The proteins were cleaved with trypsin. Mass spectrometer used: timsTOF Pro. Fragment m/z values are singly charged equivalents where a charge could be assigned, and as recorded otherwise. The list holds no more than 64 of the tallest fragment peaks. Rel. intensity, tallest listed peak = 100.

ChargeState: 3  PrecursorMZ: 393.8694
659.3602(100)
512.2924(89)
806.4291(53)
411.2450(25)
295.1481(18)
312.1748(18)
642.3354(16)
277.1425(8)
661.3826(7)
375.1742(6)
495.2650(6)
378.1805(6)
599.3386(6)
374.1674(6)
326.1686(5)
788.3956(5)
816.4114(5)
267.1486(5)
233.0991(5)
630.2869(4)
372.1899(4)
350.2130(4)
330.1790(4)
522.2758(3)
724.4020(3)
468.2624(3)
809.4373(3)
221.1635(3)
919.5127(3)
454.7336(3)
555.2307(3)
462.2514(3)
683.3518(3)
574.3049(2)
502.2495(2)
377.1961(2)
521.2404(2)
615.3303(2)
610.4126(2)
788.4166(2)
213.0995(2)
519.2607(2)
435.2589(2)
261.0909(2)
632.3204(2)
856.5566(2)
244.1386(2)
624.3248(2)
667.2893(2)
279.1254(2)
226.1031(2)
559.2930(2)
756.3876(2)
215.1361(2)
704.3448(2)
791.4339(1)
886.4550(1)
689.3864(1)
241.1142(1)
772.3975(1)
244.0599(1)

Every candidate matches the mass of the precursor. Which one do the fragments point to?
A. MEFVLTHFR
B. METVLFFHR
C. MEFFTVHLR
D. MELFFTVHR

Answer: D
Matched fragment ions of the b and y series: 2 for A, 3 for B, 3 for C and 8 for D.

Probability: 99%
Fragment matches: 659.3602 [y5], 512.2924 [y4], 806.4291 [y6], 411.2450 [y3], 295.1481 [y2-17], 312.1748 [y2], 642.3354 [y5-17], 495.2650 [y4-17], 919.5127 [y7], 521.2404 [b4], 788.4166 [y6-18], 261.0909 [b2]